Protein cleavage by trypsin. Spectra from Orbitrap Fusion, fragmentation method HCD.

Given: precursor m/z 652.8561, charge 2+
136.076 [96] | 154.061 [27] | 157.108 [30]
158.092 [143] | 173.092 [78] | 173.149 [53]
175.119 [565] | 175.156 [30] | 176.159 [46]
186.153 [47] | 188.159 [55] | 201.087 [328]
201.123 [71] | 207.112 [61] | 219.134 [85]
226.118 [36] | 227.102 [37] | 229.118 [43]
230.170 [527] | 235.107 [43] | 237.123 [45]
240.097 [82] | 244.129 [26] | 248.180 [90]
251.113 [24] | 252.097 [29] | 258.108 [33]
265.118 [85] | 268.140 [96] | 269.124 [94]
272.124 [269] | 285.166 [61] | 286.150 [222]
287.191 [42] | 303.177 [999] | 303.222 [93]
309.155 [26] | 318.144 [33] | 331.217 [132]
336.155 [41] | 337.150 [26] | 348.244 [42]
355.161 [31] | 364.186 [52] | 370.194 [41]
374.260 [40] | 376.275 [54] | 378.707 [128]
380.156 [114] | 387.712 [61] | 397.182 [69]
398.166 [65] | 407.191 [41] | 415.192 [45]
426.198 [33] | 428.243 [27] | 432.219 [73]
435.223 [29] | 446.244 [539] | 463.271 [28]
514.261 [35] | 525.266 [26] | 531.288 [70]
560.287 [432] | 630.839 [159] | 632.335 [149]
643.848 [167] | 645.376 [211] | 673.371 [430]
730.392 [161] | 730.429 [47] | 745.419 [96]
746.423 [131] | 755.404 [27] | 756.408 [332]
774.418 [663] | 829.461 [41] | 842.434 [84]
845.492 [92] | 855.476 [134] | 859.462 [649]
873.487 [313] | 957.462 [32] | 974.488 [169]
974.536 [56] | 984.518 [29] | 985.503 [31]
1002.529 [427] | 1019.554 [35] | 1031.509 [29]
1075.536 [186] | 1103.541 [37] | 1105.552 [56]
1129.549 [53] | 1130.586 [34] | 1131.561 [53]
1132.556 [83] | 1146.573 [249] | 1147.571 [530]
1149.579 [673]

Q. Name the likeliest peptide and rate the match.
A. [TMT6plex]-TDNLTVEQR
Reliability: high, 99%

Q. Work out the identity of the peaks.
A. {"175.119": "y1", "303.177": "y2", "432.219": "y3", "531.288": "y4", "632.335": "y5", "745.419": "y6", "859.462": "y7", "974.488": "y8", "331.217": "b1", "446.244": "b2", "560.287": "b3", "673.371": "b4", "774.418": "b5", "873.487": "b6", "1002.529": "b7", "1130.586": "b8", "157.108": "y1-H2O", "158.092": "y1-NH3", "285.166": "y2-H2O", "286.150": "y2-NH3", "415.192": "y3-NH3", "514.261": "y4-NH3", "842.434": "y7-NH3", "957.462": "y8-NH3", "756.408": "b5-H2O", "855.476": "b6-H2O", "984.518": "b7-H2O", "985.503": "b7-NH3", "303.222": "a1", "645.376": "a4", "746.423": "a5", "845.492": "a6", "974.536": "a7", "643.848": "p-H2O 2+", "201.123": "int TV", "229.118": "int VE", "240.097": "int EQ-H2O", "258.108": "int EQ", "230.170": "tag ion"}

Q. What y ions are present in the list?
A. y1, y2, y3, y4, y5, y6, y7 and y8.

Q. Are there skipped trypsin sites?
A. No, none.